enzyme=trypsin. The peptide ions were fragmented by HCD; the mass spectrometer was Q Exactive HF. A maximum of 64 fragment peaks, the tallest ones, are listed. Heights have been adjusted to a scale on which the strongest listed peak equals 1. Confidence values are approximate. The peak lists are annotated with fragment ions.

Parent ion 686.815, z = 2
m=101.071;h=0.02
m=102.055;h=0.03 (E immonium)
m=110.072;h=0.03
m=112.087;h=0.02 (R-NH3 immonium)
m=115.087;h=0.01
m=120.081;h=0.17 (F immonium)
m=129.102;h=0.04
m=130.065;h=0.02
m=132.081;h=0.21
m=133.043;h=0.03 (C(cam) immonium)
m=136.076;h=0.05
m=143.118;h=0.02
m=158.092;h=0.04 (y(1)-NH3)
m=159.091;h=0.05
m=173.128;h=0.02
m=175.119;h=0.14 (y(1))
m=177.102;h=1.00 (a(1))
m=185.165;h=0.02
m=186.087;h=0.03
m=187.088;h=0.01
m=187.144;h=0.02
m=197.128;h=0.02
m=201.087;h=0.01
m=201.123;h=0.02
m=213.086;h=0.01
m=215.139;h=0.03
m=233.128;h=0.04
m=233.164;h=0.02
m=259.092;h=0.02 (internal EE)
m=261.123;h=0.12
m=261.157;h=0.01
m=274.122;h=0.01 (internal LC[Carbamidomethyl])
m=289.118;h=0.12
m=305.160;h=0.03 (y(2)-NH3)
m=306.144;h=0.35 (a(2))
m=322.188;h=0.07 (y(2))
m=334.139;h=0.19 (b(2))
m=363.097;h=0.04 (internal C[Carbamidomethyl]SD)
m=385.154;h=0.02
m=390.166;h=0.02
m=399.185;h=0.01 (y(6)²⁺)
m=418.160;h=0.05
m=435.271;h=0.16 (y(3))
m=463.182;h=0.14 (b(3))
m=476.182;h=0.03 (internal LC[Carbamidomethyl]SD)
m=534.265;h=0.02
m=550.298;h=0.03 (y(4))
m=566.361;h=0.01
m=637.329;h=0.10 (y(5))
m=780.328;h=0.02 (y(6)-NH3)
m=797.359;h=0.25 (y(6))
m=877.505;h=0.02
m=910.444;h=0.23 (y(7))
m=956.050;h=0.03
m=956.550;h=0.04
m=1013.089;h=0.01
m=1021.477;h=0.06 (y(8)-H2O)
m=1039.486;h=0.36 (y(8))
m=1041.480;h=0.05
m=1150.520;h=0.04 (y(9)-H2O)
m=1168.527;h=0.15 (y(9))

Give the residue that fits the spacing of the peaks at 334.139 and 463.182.
The separation is 129.043, consistent with glutamate (E) at residue mass 129.043.

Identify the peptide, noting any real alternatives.
[Carbamidomethyl]-FEELC[Carbamidomethyl]SDLFR
Estimated confidence: very likely, 85%
Other candidates: n/a

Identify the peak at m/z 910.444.
Assignment for m/z 910.444: y(7), i.e. the last 7 residues (LCSDLFR), charge 1+.

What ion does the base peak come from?
At m/z 177.102 the ion is a(1), which denotes the first residue (F), charge 1+, minus CO.

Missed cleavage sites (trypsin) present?
No missed cleavages.